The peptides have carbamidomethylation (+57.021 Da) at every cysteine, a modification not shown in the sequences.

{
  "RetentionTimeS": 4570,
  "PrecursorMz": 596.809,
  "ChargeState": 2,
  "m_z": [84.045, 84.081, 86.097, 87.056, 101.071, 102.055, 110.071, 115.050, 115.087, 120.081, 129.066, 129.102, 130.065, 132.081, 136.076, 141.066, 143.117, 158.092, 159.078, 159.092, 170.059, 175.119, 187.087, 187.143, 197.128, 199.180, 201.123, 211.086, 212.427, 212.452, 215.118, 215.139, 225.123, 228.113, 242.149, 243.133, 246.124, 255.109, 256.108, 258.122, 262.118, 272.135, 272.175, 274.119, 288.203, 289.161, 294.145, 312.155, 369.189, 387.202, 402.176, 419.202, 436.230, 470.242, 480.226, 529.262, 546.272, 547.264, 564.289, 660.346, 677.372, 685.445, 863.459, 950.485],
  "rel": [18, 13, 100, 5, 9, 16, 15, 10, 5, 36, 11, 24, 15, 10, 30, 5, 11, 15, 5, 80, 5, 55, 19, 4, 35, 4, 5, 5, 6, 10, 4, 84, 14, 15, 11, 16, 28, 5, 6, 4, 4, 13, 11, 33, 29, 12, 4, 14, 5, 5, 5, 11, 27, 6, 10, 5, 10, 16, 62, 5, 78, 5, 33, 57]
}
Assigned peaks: 175.119 (y_1 +R), 289.161 (y_2 +N), 436.230 (y_3 +F), 564.289 (y_4 +Q), 677.372 (y_5 +L), 863.459 (y_6 +W), 950.485 (y_7 +S), 243.133 (b_2 +EL), 158.092 (y_1-NH3), 272.135 (y_2-NH3), 419.202 (y_3-NH3), 547.264 (y_4-NH3), 660.346 (y_5-NH3), 225.123 (b_2-H2O), 312.155 (b_3-H2O), 102.055 (a_1), 215.139 (a_2), 201.123 (int(LS)), 242.149 (int(LQ)), 246.124 (int(SW-CO)), 256.108 (int(SW-H2O)), 262.118 (int(FN)), 274.119 (int(SW)), 387.202 (int(LSW)), 84.045 (imm E-H2O), 86.097 (imm L/I), 87.056 (imm N), 101.071 (imm Q), 120.081 (imm F), 159.092 (imm W)
First choice: ELSWLQFNR [0.99]
Bonds covered: 7 of 8
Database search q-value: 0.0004
Order taken from the database: E1-L2

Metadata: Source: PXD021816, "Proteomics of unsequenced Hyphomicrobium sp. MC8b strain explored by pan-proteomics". The sample was obtained from Hyphomicrobium sp. MC8b. Sample conditions: strain: MC8b; material: cells; medium: mineral minimal medium; time: exponential phase; genome: PRJEB40967. The protease used was trypsin. Analysis was carried out on Q Exactive HF.